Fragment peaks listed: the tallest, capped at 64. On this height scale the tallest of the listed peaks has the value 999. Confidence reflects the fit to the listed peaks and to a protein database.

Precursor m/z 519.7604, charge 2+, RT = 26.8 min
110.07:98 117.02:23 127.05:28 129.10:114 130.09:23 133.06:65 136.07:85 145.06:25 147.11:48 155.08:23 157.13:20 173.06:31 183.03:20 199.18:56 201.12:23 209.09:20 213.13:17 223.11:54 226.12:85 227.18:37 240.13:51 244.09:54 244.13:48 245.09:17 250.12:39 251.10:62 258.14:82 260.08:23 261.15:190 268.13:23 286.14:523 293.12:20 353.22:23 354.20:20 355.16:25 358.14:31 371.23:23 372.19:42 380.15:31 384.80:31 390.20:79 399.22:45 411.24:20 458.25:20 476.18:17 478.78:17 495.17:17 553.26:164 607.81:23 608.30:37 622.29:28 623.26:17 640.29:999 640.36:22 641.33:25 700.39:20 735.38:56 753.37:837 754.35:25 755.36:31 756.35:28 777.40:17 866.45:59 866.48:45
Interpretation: GDILSYENK
Match probability: 99%
Not ruled out: none in contention
Theoretical neutral mass: 1037.5029 Da
Mass error: +3.2 ppm
Intensity explained: 78%
Backbone bonds with an ion: 7 of 8
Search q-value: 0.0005
Neutral mass: 1037.506 Da
Annotation: 147.11 = y1, 261.15 = y2, 390.20 = y3, 553.26 = y4, 640.29 = y5, 753.37 = y6, 866.45 = y7, 173.06 = b2, 286.14 = b3, 399.22 = b4, 129.10 = y1-H2O, 130.09 = y1-NH3, 244.13 = y2-NH3, 372.19 = y3-H2O, 622.29 = y5-H2O, 623.26 = y5-NH3, 735.38 = y6-H2O, 268.13 = b3-H2O, 145.06 = a2, 258.14 = a3, 371.23 = a4, 199.18 = internal-IL-CO, 201.12 = internal-LS, 223.11 = internal-SY-CO, 227.18 = internal-IL, 244.09 = internal-EN, 251.10 = internal-SY, 136.07 = imm Y

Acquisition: The sample originates from Cannabis sativa. Sample details: material: hypocotyl; treatment: cadmium + silicon. Peptides were produced with trypsin as the protease. Instrument = TripleTOF 6600; fragmentation = CID.